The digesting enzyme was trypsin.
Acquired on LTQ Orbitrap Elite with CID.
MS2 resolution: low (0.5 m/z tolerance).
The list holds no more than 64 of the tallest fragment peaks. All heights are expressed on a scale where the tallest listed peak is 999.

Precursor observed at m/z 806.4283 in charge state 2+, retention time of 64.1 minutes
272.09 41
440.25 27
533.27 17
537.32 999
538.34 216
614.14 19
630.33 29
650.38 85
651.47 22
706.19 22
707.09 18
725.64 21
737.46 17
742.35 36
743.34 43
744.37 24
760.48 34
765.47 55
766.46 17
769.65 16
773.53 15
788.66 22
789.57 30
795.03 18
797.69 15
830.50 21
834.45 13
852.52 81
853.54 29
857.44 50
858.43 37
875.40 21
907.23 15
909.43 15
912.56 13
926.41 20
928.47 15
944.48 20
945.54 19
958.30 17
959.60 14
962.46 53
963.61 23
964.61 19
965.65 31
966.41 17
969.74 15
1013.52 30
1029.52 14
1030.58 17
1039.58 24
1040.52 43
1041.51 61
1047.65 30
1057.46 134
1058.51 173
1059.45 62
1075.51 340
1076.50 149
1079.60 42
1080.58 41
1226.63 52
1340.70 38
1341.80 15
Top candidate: SLGQFNLSDIPPAPR
Assignment confidence: near certain, 99%
PTMs: none
Formula: C72H114N20O22
Explained intensity: 79%
Cleavages seen: 9 of 14
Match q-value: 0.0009
Order not fixed by the main ion series: S1-Q4, P12-A13, P14-R15
Peak assignments:
ion	m/z
y2	272.09
y4	440.25
y5	537.32
y5 13C	538.34
b6-17	630.33
y6	650.38
y6 13C	651.47
b7-18	742.35
b7-17	743.34
b7-17 13C	744.37
b7	760.48
y7	765.47
y7 13C	766.46
b8-17	830.50
y8	852.52
y8 13C	853.54
b9-18	944.48
b9	962.46
b9 13C	963.61
y9	965.65
a10	1047.65
b10-18	1057.46
b10-17	1058.51
b10-17 13C	1059.45
b10	1075.51
b10 13C	1076.50
y10	1079.60
y11	1226.63
b13	1340.70
b13 13C	1341.80